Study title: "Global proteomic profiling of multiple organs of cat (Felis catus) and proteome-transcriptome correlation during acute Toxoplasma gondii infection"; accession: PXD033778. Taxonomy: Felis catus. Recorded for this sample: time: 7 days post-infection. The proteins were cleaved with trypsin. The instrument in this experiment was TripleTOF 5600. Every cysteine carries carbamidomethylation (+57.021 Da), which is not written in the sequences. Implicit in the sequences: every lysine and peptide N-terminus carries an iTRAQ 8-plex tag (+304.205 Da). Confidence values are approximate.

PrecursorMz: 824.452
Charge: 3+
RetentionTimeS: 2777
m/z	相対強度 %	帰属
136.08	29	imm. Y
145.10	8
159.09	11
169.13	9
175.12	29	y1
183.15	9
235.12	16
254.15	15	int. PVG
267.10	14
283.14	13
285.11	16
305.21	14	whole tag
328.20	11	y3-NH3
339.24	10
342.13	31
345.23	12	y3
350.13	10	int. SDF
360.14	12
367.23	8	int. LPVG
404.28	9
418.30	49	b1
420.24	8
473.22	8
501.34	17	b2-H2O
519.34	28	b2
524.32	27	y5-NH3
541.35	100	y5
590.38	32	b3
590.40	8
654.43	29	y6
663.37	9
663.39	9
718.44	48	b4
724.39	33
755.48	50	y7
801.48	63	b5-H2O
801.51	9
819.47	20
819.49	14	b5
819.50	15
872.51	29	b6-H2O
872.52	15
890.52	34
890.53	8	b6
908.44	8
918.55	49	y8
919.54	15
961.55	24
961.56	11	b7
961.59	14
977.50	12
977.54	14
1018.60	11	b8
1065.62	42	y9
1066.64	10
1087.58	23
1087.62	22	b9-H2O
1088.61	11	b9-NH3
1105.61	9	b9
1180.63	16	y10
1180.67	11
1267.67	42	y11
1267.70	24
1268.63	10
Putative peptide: LTAQTAAGSVSDFYTLPVGIR
Assignment confidence: firm, 99%
Mods: only the fixed ones | Elemental formula: C104[13C]7H179N28[15N]O34 | Cleavages seen: 18 of 20 | Source protein: Beta-glucuronidase (GUSB, O97524) | Neutral mass: 2470.334 Da | Stretches of unproven order: P17-V18, G19-I20